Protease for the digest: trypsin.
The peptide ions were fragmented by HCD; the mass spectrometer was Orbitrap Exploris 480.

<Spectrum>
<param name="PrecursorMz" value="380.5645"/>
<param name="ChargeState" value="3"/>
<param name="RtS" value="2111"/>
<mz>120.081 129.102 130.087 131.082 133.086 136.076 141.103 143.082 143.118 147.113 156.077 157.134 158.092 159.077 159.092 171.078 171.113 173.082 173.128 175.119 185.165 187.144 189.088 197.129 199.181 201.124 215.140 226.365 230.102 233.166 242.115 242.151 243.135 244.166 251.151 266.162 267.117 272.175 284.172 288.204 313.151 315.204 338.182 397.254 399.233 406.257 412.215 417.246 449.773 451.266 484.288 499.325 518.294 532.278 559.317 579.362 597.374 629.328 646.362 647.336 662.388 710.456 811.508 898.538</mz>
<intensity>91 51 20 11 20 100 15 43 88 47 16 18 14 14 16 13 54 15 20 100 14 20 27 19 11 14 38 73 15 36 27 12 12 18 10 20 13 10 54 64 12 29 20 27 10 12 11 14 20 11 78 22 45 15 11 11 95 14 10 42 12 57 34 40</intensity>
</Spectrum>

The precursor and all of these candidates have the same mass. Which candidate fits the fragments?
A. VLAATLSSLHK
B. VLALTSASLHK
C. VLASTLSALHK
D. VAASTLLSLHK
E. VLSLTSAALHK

Candidate D.

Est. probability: 99%
Peak assignments:
597.374: y5
143.118: a2
484.288: y4
710.456: y6
284.172: y2
171.113: b2
129.102: y1-H2O
147.113: y1
898.538: y8
811.508: y7
397.254: y3
266.162: y2-H2O
130.087: y1-NH3
449.773: y8^2+
338.182: internal SLH
242.151: b3
406.257: y7^2+
579.362: y5-H2O
451.266: internal LSLH